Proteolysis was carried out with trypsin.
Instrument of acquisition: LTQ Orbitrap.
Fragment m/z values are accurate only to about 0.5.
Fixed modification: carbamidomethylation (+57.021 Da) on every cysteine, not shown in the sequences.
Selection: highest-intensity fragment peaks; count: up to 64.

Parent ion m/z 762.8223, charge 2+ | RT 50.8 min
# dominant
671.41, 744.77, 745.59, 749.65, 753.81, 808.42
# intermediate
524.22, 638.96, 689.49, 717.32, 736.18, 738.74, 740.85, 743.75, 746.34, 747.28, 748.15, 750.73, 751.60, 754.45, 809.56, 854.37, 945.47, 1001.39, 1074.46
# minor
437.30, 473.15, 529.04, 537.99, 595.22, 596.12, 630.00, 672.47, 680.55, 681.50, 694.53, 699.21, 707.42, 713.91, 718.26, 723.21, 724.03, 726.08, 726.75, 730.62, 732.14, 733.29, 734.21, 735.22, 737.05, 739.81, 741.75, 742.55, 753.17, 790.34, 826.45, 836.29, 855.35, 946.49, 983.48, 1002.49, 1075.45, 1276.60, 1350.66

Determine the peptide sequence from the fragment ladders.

The 2+ precursor ion, m/z 762.8223, has neutral mass 1523.630 Da.

The y series is read from the C-terminus and starts from water plus a proton (19.018):
y(n) 437.30: +418.28 = a stretch of undetermined residues
y(n) 524.22: +86.92 = S
y(n) 671.41: +147.19 = F
y(n) 808.42: +137.01 = H
y(n) 945.47: +137.05 = H
y(n) 1074.46: +128.99 = E
y(n) 1276.60: +202.14 = possibly A + M, or D + S, or T + T
From the last y ion to the intact peptide (MH+): 248.04 = possibly F + T, or M(+15.99) + T

The b series is read from the N-terminus and starts from a proton (1.007):
b(n) 717.32: +716.31 = a stretch of undetermined residues
b(n) 854.37: +137.05 = H
b(n) 1001.39: +147.02 = F
b(n) 1350.66: +349.27 = possibly W + Y
End of the b ladder to MH+ - H2O: 155.97 = R

Across the two ladders, b 1350.66 to the complement of y 437.30: 262.32 = possibly D + F, or D + M(+15.99), or M + M, or V + Y

So far the sequence reads (248.04 Da)(202.14 Da)EHHFS(262.32 Da)R, with masses in place of the unread parts.

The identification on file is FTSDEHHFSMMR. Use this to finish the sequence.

FT accounts for the 248.04 gap (calc. 248.116).
SD accounts for the 202.14 gap (calc. 202.059).
MM accounts for the 262.32 gap (calc. 262.081).
Its calculated mass is 1523.629 Da, and the precursor gives 1523.630.

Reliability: very strong
Peak assignments: precursor-H2O^2+ 753.81, y6 808.42, y5 671.41, y10^2+ 638.96, y7 945.47, y4 524.22, y11^2+ 689.49, b6 717.32, b8 1001.39, b7 854.37, y8 1074.46, y6 iso1 809.56, b6 iso1 718.26, b6-H2O 699.21, y5 iso1 672.47, y7 iso1 946.49, b7-H2O 836.29, y8^2+ 537.99, y6-H2O 790.34, y10 1276.60, b7 iso1 855.35, a7 826.45, b8-H2O 983.48, b11 1350.66, y9^2+ 595.22, y8 iso1 1075.45, y3 437.30, b8 iso1 1002.49, y7^2+ 473.15